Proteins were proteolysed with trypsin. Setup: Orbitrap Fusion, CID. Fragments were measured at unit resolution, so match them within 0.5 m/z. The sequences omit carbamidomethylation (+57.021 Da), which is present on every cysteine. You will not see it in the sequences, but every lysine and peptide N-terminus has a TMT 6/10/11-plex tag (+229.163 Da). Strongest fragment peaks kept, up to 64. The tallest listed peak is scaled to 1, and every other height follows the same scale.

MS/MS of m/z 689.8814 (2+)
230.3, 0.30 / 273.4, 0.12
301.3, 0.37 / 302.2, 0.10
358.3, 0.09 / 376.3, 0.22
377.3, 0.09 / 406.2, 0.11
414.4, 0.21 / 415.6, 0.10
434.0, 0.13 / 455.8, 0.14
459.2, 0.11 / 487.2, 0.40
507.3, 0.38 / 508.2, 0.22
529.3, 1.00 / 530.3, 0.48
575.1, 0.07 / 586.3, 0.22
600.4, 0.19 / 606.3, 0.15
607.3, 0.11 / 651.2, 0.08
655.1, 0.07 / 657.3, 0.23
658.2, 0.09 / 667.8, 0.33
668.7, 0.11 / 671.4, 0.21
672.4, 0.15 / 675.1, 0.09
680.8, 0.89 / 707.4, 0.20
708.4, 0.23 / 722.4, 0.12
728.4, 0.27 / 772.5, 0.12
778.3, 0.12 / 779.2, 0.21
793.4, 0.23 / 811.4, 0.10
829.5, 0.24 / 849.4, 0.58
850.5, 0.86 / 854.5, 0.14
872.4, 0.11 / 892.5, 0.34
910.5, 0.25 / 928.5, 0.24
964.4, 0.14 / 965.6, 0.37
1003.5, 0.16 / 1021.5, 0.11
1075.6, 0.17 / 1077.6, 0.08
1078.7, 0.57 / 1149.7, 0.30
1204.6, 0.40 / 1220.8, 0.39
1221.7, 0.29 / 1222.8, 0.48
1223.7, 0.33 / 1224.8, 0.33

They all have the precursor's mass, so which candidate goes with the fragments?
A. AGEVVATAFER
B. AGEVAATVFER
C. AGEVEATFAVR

(B)

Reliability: high
Fragment assignments: 651.2 is y(5)+, 722.4 is y(6)+, 793.4 is y(7)+, 892.5 is y(8)+, 1021.5 is y(9)+, 1078.7 is y(10)+, 301.3 is b(1)+, 358.3 is b(2)+, 487.2 is b(3)+, 586.3 is b(4)+, 657.3 is b(5)+, 728.4 is b(6)+, 829.5 is b(7)+, 928.5 is b(8)+, 1075.6 is b(9)+, 1204.6 is b(10)+, 1003.5 is y(9)-H2O+, 811.4 is b(7)-H2O+, 910.5 is b(8)-H2O+, 459.2 is a(3)+, 680.8 is parent-H2O++, 658.2 is b(5)+ 13C